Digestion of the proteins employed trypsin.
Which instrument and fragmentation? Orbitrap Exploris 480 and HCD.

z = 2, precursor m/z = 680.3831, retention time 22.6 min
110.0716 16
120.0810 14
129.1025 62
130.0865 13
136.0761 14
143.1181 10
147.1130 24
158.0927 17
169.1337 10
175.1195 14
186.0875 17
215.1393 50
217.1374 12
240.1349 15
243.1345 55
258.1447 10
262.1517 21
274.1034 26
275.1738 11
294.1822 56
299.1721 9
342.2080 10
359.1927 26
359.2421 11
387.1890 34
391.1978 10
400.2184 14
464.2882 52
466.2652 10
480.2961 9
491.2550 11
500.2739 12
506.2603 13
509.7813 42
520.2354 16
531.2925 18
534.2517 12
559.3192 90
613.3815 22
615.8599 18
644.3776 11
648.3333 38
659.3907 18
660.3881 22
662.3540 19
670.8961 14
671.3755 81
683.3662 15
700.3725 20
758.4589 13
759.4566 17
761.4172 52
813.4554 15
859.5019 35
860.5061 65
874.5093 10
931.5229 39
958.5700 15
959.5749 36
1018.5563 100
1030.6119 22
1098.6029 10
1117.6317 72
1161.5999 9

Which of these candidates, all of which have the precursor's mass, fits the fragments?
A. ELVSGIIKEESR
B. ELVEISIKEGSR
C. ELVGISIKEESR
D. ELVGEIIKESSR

Candidate A.

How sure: secure, 99%
Explained peaks: y1-NH3 = 158.0927 | y1 = 175.1195 | a2 = 215.1393 | internal KE-H2O = 240.1349 | b2 = 243.1345 | internal KE = 258.1447 | y2 = 262.1517 | internal KEE = 387.1890 | y3 = 391.1978 | y8++ = 466.2652 | internal IKEE = 500.2739 | y9++ = 509.7813 | y4 = 520.2354 | y10++ = 559.3192 | y11++ = 615.8599 | y5 = 648.3333 | precursor-H2O++ = 671.3755 | y6 = 761.4172 | y7 = 874.5093 | y8 = 931.5229 | y9 = 1018.5563 | b10 = 1098.6029 | y10 = 1117.6317